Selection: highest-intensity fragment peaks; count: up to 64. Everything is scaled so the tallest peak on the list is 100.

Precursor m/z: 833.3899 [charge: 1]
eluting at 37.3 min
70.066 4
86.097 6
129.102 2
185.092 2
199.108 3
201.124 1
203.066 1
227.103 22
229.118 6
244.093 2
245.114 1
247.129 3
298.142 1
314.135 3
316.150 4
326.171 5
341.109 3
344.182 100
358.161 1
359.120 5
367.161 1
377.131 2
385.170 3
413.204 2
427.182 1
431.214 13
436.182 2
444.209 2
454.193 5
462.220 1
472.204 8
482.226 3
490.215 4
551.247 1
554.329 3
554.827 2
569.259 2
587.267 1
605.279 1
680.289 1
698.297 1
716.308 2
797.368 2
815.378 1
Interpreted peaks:
70.066 imm. P
86.097 imm. L/I
185.092 int SP
199.108 int PE-CO
201.124 a2
203.066 int DS
227.103 int PE
229.118 b2
247.129 y2
314.135 int SPE
316.150 b3
326.171 y3-H2O
344.182 y3
377.131 int DSSS
385.170 b4-H2O
413.204 y4-H2O
431.214 y4
462.220 a5
472.204 b5-H2O
490.215 b5
569.259 b6-H2O
587.267 b6
605.279 y6
698.297 b7-H2O
716.308 b7
815.378 p-H2O
Putative peptide: IDSSSPEV (leaning, 70%); else DISSSPEV (doubtful, 30%)
Measured neutral mass: 832.383 Da

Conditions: Sample origin: Homo sapiens. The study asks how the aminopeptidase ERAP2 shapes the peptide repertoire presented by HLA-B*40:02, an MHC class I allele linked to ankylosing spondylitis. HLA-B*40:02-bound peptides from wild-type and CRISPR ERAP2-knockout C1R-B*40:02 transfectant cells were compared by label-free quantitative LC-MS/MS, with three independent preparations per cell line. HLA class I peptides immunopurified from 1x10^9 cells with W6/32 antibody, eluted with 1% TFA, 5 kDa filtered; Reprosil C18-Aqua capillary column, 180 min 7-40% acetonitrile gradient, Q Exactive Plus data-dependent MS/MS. Conditions of this sample: strain: HMy2.C1R transfected with HLA-B*40:02; material: B lymphoblastoid cells; extract: HLA class I-bound peptides (W6/32 immunoaffinity, acid elution). No protease was used to prepare these peptides. How were the ions fragmented? By HCD.